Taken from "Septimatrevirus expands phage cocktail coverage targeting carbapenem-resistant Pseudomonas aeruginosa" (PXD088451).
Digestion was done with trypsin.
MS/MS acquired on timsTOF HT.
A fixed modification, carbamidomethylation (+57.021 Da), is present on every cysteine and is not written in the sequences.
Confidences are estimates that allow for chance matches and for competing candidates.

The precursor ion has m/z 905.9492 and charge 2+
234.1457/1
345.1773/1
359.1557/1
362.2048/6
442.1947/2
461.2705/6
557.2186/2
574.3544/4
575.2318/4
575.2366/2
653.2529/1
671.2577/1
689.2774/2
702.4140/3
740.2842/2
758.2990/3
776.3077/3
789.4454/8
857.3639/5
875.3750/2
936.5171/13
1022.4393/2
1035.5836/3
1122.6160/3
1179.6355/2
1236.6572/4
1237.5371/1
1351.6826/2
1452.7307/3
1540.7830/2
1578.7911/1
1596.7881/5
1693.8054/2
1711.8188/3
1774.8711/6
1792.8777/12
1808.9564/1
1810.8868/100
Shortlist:
#1 VDGSTDGGSVFSQLVQSK: 99%
Modifications: none | Calculated mass: 1809.8745 Da | Error: +5.2 ppm | From protein: Capsid and scaffold protein (A0A6M4B771) | Peptide ends: one end was not made by the enzyme
Peak annotations:
ion	m/z
y2 +SK	234.1457
y3 +Q	362.2048
y4 +V	461.2705
y5 +L	574.3544
y6 +Q	702.4140
y7 +S	789.4454
y8 +F	936.5171
y9 +V	1035.5836
y10 +S	1122.6160
y11 +G	1179.6355
y12 +G	1236.6572
y13 +D	1351.6826
y14 +T	1452.7307
y16 +GS	1596.7881
y17 +D	1711.8188
b4	359.1557
b6 +TD	575.2318
b8 +GG	689.2774
b9 +S	776.3077
b10 +V	875.3750
b11 +F	1022.4393
b13 +SQ	1237.5371
y3-NH3	345.1773
y16-H2O	1578.7911
y17-H2O	1693.8054
b5-H2O	442.1947
b6-H2O	557.2186
b8-H2O	671.2577
b9-H2O	758.2990
b10-H2O	857.3639
precursor	1810.8868